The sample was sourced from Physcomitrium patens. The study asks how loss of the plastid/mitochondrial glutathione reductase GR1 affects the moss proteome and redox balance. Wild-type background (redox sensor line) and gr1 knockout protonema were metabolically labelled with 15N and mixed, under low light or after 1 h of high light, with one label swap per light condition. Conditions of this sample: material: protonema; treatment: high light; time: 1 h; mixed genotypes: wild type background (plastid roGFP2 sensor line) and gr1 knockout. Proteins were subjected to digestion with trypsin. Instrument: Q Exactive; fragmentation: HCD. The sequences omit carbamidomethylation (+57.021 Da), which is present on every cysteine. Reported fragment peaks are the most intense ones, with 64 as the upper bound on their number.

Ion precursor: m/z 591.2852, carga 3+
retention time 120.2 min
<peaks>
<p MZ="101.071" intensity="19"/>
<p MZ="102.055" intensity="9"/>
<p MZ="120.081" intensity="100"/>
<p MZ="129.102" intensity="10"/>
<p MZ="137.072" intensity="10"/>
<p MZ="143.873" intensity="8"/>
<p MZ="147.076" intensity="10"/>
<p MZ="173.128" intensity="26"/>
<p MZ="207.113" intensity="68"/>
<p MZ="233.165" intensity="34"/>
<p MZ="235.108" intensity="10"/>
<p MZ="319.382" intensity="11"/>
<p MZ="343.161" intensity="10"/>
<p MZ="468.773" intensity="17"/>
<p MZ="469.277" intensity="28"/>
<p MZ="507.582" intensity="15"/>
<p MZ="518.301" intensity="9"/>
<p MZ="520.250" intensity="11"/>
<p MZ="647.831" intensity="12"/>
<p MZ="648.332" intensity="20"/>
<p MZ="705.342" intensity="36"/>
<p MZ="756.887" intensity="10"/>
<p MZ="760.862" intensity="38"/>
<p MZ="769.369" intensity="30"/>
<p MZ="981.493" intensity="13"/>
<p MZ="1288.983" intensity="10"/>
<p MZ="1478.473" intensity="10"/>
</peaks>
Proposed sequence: SFQDNEDVYRPFVR
Probability: 90%
Monoisotopic mass: 1770.8325 Da | Precursor mass error: +0.7 ppm | Intensity explained: 59% | Backbone bonds with an ion: 5 of 13 | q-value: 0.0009 | Taxon: Physcomitrium patens | Residues the ladder does not order: S1-F2, N5-D7, V8-R10, P11-R14
Ion assignments: Q immonium at 101.071 | E immonium at 102.055 | F immonium at 120.081 | a2 at 207.113 | b2 at 235.108 | y7^2 at 468.773 | y4 at 518.301 | y10^2 at 647.831 | y11^2 at 705.342 | y12-17^2 at 760.862 | y12^2 at 769.369